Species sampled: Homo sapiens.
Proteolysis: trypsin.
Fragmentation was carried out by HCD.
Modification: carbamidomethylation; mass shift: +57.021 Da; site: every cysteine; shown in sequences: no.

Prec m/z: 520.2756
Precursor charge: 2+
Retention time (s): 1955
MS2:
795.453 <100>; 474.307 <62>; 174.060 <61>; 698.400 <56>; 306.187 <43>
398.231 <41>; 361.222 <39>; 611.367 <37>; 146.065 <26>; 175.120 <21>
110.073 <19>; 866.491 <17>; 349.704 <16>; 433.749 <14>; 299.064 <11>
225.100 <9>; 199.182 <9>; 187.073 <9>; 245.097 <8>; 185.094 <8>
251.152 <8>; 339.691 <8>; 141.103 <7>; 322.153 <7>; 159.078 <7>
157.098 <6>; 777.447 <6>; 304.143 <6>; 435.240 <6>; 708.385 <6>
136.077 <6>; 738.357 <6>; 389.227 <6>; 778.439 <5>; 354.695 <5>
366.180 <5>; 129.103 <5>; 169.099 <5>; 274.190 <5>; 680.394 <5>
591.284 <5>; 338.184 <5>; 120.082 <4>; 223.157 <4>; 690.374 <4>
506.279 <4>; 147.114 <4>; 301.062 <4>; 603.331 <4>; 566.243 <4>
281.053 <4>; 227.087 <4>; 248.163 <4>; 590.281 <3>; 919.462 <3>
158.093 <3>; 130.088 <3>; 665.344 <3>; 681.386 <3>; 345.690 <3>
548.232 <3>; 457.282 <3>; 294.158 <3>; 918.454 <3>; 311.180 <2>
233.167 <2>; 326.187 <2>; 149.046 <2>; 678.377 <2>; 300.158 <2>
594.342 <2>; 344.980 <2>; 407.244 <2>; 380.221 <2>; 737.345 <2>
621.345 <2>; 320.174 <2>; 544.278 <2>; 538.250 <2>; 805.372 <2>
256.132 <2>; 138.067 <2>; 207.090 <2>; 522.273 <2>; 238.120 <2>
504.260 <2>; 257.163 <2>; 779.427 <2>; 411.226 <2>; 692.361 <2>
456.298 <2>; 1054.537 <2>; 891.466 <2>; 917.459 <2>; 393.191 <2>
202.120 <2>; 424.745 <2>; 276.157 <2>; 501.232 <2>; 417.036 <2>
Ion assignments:
175.120: y1
274.190: y2
361.222: y3
474.307: y4
611.367: y5
306.187: y5(2+)
698.400: y6
349.704: y6(2+)
795.453: y7
398.231: y7(2+)
866.491: y8
433.749: y8(2+)
174.060: b1
245.097: b2
566.243: b5
158.093: y1-NH3
257.163: y2-NH3
456.298: y4-H2O
457.282: y4-NH3
594.342: y5-NH3
680.394: y6-H2O
777.447: y7-H2O
389.227: y7-H2O(2+)
424.745: y8-H2O(2+)
227.087: b2-H2O
548.232: b5-H2O
146.065: a1
538.250: a5
141.103: AP-CO internal
157.098: PS-CO internal
169.099: AP internal
185.094: PS internal
207.090: SH-H2O internal
223.157: HL-CO internal
225.100: SH internal
238.120: APS-H2O internal
251.152: HL internal
256.132: APS internal
304.143: PSH-H2O internal
320.174: SHL-H2O internal
322.153: PSH internal
338.184: SHL internal
393.191: APSH internal
435.240: PSHL internal
522.273: PSHLS internal
621.345: PSHLSV internal
110.073: immonium H
Peptide: (+42.01)-MAPSHLSVR
Match confidence: 0.99
Molecular formula: C44H74N14O13S
Cleavages seen: 8 of 8
Source protein: Probable N-acetyltransferase 14 (NAT14, Q8WUY8)
Measured neutral mass: 1038.537 Da